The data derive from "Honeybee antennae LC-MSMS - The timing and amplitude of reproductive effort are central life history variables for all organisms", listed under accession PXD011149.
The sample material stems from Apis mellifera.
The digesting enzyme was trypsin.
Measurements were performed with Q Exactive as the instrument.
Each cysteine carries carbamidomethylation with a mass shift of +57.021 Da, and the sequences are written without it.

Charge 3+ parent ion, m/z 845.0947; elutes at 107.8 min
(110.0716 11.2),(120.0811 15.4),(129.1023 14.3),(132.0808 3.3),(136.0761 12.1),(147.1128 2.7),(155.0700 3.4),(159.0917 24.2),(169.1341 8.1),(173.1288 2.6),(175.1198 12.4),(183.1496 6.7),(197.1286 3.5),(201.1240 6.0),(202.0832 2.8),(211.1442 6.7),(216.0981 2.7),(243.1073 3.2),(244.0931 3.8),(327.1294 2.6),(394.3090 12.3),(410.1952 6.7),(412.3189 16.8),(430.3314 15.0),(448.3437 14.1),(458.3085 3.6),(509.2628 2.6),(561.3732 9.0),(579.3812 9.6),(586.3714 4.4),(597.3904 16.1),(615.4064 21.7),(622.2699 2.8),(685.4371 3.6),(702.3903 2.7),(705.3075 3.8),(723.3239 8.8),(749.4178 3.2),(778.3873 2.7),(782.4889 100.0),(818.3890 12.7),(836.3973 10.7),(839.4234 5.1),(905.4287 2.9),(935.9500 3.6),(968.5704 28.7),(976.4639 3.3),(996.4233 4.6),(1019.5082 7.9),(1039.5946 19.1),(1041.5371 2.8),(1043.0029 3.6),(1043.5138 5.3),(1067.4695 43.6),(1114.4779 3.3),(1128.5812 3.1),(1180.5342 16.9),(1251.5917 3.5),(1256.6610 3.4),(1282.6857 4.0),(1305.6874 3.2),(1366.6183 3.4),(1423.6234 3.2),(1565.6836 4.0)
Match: (pyro)-QIEMHTICALADGAAWPVQGLIR
Confidence in the match: 99%
Modified residues: cyclisation to pyroglutamate on the N-terminus | Mass error: +0.2 ppm | Bonds covered: 16 of 22 | Protein: NADH dehydrogenase [ubiquinone] flavoprotein 1, mitochondrial (LOC408367, A0A7M7R2Q7) | Residues: 438-460 | Taxon: Apis mellifera | Measured neutral mass: 2532.262 Da
Assignments:
175.1198: y1
458.3085: y4
586.3714: y5
685.4371: y6
782.4889: y7
968.5704: y8
1039.5946: y9
1282.6857: y12
622.2699: b5
723.3239: b6
836.3973: b7
996.4233: b8
1067.4695: b9
1180.5342: b10
1251.5917: b11
1366.6183: b12
1423.6234: b13
1565.6836: b15
705.3075: b6-H2O
818.3890: b7-H2O
410.1952: b7-NH3 2+
197.1286: a2
839.4234: precursor-NH3 3+
244.0931: internal ADG
110.0716: immonium H
159.0917: immonium W